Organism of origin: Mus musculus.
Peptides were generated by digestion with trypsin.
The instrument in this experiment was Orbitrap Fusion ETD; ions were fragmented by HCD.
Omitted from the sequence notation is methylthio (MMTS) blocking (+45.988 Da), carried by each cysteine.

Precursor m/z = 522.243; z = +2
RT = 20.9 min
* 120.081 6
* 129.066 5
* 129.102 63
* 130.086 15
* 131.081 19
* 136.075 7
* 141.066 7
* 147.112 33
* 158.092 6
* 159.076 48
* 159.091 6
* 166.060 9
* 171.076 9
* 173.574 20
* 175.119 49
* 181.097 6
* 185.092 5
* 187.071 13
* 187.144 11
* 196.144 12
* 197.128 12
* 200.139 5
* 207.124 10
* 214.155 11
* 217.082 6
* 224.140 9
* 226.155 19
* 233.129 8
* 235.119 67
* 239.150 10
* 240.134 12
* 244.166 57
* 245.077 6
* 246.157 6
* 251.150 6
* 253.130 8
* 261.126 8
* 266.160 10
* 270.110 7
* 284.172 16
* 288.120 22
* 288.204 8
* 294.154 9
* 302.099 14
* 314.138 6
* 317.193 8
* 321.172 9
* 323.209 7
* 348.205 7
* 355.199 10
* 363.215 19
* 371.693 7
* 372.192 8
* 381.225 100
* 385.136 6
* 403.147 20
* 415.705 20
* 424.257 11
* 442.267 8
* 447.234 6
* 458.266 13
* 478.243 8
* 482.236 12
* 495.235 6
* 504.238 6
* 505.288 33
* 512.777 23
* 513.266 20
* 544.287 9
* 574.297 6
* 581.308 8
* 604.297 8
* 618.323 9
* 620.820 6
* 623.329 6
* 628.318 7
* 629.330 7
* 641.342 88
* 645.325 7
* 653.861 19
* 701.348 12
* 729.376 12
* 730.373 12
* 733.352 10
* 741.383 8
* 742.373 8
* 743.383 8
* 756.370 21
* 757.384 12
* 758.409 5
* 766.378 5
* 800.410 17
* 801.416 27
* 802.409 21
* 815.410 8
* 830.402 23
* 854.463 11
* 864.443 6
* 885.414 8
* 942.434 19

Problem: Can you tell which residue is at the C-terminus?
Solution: Lysine, written K.

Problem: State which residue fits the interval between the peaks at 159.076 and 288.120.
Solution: Difference 129.044, in line with glutamate (E) (residue mass 129.043).

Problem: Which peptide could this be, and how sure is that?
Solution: TGEDPYPHK
Confidence: 99%

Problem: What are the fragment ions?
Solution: {"381.225": "y3+", "641.342": "y5+", "129.102": "y1-H2O+", "159.076": "b2+", "147.112": "y1+", "288.120": "b3+", "756.370": "y6+", "403.147": "b4+", "942.434": "y8+", "131.081": "a2+", "363.215": "y3-H2O+", "284.172": "y2+", "130.086": "y1-NH3+", "302.099": "GED internal", "266.160": "y2-H2O+", "321.172": "y5++", "544.287": "y4+", "885.414": "y7+", "136.075": "immonium Y", "141.066": "b2-H2O+", "270.110": "b3-H2O+", "495.235": "PYPH internal", "385.136": "b4-H2O+"}

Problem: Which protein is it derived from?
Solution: Lysine--tRNA ligase (Kars1, Q99MN1), residues 88 to 96.